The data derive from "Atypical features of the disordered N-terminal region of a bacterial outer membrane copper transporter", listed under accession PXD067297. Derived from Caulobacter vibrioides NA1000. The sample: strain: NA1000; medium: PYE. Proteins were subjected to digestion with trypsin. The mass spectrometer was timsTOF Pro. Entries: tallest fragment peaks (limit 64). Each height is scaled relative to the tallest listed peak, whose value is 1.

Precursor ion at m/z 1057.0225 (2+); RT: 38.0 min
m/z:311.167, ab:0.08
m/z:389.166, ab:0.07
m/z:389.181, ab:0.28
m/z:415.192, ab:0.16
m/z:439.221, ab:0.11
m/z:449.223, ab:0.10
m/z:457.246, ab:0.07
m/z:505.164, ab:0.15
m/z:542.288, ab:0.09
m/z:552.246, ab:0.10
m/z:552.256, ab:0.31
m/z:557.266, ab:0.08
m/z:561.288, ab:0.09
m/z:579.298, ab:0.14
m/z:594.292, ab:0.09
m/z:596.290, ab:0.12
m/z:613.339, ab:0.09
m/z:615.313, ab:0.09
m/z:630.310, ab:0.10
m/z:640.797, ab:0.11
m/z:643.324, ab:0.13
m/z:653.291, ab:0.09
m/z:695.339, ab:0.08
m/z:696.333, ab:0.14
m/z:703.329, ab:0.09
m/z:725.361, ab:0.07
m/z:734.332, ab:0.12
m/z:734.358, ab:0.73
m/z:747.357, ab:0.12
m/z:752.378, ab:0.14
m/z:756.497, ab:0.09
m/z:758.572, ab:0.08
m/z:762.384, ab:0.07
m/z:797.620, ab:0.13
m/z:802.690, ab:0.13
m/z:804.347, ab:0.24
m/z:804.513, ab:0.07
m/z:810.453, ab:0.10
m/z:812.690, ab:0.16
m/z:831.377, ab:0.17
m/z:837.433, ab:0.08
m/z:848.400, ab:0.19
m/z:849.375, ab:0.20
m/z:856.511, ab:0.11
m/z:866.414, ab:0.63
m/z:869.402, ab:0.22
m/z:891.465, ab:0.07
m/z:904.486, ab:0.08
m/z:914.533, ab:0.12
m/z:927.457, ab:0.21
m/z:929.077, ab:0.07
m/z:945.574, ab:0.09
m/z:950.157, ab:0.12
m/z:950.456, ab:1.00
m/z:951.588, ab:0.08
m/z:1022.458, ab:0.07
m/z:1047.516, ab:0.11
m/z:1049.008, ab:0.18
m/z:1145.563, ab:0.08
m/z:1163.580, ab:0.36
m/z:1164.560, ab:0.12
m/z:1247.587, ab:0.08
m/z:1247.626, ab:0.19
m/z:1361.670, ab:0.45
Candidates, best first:
1. M[+15.9949]LQYTVNPSIPASTFNADK - 0.90
Formula: C93H145N23O31S
Calculated mass: 2112.0198 Da
Intensity explained: 46%
Cleavages seen: 8 of 18
Species: Caulobacter vibrioides
Observed mass: 2112.030 Da
Termini: one end was not made by the enzyme
Residues whose order the peaks leave open: M1-Q3, P8-I10, P11-S13, F15-K19
Explained peaks:
389.181 → b(3)
552.246 → b(4)
594.292 → y(5)
615.313 → y(12)-H2O 2+
653.291 → b(5)
695.339 → y(6)
734.358 → b(6)-H2O
752.378 → b(6)
848.400 → b(7)-H2O
849.375 → b(7)-NH3
866.414 → b(7)
950.456 → y(9)
1145.563 → b(10)-H2O
1163.580 → b(10)
1247.626 → y(12)
1361.670 → y(13)